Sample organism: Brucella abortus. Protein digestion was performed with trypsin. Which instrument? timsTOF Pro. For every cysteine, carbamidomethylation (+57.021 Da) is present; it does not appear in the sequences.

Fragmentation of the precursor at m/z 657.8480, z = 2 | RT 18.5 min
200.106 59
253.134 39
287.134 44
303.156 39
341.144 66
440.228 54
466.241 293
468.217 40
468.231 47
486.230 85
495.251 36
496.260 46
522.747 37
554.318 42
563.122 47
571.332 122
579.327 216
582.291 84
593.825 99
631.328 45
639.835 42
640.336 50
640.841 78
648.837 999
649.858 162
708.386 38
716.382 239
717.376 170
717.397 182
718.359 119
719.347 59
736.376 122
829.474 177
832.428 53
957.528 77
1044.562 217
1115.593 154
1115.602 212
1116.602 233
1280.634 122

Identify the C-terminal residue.
R (arginine).

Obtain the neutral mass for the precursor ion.
1313.681 Da, i.e. (m/z − 1.00728) × 2.

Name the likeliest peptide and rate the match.
QAASQIHLYQR [0.99]

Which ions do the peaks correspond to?
200.106 → b(2)
253.134 → b(3)-H2O
287.134 → int. ASQ
341.144 → b(4)-NH3
466.241 → y(3)
468.217 → b(5)-H2O
486.230 → b(5)
579.327 → y(4)
582.291 → b(6)-NH3
593.825 → y(10)^2
648.837 → parent-H2O^2
708.386 → a(7)
716.382 → y(5)
718.359 → b(7)-H2O
719.347 → b(7)-NH3
736.376 → b(7)
829.474 → y(6)
832.428 → b(8)-NH3
957.528 → y(7)
1044.562 → y(8)
1115.593 → y(9)